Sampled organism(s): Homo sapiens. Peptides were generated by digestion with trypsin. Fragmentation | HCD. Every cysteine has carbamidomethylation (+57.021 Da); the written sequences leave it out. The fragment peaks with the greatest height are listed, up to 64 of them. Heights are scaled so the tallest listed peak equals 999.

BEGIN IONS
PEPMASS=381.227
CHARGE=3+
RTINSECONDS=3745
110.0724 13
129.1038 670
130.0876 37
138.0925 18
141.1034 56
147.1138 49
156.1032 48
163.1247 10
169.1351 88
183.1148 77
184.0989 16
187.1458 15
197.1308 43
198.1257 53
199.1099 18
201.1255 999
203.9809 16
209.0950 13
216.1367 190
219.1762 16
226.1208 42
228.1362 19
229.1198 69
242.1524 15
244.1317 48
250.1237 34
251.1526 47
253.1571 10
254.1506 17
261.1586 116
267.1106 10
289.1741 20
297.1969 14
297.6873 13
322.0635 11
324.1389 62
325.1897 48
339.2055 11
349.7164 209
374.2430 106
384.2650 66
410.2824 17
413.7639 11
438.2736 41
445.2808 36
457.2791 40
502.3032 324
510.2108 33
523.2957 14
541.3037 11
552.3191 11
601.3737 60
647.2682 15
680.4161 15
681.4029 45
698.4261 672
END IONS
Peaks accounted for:
- 147.1138: y(1) +K
- 261.1586: y(2) +N
- 374.2430: y(3) +L
- 445.2808: y(4) +A
- 502.3032: y(5) +G
- 601.3737: y(6) +V
- 698.4261: y(7) +P
- 349.7164: y(7)++
- 413.7639: y(8)++ +K
- 457.2791: y(9)++ +S
- 229.1198: b(2) +DL
- 541.3037: b(5) +SKP
- 129.1038: y(1)-H2O
- 130.0876: y(1)-NH3
- 244.1317: y(2)-NH3
- 681.4029: y(7)-NH3
- 523.2957: b(5)-H2O
- 201.1255: a(2)
- 169.1351: int. PV-CO
- 197.1308: int. PV
- 198.1257: int. SK-H2O
- 216.1367: int. SK
- 228.1362: int. LN
- 242.1524: int. GAL
- 254.1506: int. PVG
- 325.1897: int. PVGA
- 438.2736: int. PVGAL
- 552.3191: int. PVGALN
Candidate: DLSKPVGALNK, 0.99
PTMs: none; Calculated monoisotopic mass: 1140.6503 Da; Matched intensity: 85%; Backbone bonds with an ion: 9 of 10; Source protein: Protein FAN (NSMAF, Q92636); Precursor neutral mass: 1140.659 Da; Stretches of unproven order: D1-L2